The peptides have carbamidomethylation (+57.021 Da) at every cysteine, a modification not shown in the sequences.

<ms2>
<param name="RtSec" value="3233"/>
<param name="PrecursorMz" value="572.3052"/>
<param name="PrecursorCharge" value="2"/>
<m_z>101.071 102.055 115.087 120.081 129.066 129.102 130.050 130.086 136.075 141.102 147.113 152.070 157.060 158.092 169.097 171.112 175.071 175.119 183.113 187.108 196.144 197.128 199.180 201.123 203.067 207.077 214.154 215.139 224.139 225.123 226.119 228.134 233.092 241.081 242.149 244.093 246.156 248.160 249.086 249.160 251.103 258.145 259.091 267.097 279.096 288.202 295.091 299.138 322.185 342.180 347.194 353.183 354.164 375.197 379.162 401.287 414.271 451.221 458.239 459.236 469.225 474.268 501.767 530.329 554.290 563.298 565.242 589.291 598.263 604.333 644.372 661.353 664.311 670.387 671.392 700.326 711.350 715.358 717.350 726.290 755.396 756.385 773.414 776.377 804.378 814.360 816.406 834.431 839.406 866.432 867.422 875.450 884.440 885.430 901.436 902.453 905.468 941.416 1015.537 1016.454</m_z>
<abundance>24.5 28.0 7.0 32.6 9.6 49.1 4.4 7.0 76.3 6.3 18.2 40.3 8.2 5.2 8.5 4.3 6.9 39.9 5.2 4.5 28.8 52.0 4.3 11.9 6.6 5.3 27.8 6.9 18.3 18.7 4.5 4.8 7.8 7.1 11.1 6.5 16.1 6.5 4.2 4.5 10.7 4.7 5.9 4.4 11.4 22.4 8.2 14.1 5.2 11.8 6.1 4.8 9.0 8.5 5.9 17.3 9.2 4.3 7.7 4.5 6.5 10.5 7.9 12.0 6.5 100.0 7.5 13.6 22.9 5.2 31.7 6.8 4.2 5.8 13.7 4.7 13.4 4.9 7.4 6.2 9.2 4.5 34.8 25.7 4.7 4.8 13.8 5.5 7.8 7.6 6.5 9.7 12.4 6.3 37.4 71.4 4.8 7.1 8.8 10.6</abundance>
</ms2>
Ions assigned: 175.119 [y1] | 288.202 [y2] | 401.287 [y3] | 530.329 [y4] | 644.372 [y5] | 773.414 [y6] | 902.453 [y7] | 1015.537 [y8] | 242.149 [b2] | 158.092 [y1-NH3] | 755.396 [y6-H2O] | 756.385 [y6-NH3] | 884.440 [y7-H2O] | 885.430 [y7-NH3] | 224.139 [b2-H2O] | 225.123 [b2-NH3] | 353.183 [b3-H2O] | 354.164 [b3-NH3] | 726.290 [b6-NH3] | 101.071 [a1] | 214.154 [a2] | 563.298 [p-H2O^2] | 102.055 [imm. E]
Top candidate: QLEENELLR (high, 99%)
Formula: C48H82N14O18; Calculated mass: 1142.5932 Da; Bonds covered: 8 of 8; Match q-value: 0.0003; Neutral mass: 1142.596 Da

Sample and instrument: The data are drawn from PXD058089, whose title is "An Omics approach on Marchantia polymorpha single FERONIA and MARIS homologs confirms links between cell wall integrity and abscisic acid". Organism: Marchantia polymorpha. Protein digestion was performed with trypsin. The instrument was Q Exactive Plus, and the fragmentation method was HCD.